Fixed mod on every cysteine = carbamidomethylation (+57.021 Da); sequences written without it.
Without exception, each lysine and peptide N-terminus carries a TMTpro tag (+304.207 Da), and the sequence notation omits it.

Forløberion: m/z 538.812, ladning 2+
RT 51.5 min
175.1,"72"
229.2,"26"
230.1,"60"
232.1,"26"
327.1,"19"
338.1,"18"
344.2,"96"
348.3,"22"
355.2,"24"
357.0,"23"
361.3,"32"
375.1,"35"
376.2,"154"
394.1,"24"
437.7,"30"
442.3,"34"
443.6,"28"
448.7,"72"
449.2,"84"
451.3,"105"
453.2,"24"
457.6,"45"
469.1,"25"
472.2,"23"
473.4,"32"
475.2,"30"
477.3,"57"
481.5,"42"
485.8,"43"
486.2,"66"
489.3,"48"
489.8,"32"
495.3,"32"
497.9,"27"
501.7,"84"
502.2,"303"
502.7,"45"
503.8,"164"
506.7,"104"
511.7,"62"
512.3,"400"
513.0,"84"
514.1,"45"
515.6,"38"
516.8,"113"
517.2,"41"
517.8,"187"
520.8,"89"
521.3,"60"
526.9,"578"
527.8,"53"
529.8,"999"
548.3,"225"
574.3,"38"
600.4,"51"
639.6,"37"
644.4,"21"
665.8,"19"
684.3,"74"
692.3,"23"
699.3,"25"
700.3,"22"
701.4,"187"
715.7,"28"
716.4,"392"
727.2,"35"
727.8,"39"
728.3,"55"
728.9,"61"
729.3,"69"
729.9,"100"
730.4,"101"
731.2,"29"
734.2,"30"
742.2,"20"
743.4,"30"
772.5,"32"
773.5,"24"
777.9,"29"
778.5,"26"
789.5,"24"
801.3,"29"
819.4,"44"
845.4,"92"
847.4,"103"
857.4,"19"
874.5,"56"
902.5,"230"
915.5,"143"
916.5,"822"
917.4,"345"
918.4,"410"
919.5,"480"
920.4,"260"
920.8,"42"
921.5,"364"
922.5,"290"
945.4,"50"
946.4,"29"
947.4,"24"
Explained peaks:
y1+ +R	175.1
y2+ +W	361.3
y5+ +APA	600.4
y6+ +T	701.4
b1+ +A	376.2
b2+ +T	477.3
b3+ +A	548.3
b5+ +PA	716.4
b6+ +W	902.5
y2-NH3+	344.2
y6-NH3+	684.3
a1+	348.3
a2+	449.2
parent-H2O++	529.8
Peptide: ATAPAWR, probability 0.90
Calculated mass: 1075.6099 Da
Cleavages seen: 5 of 6
Residues the ladder does not order: P4-A5

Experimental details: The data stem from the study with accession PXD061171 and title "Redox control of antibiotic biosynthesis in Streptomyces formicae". Sample species: Streptomyces formicae. The proteins underwent trypsin digestion. Acquired on Orbitrap Eclipse with CID. Fragments were measured at unit resolution, so match them within 0.5 m/z.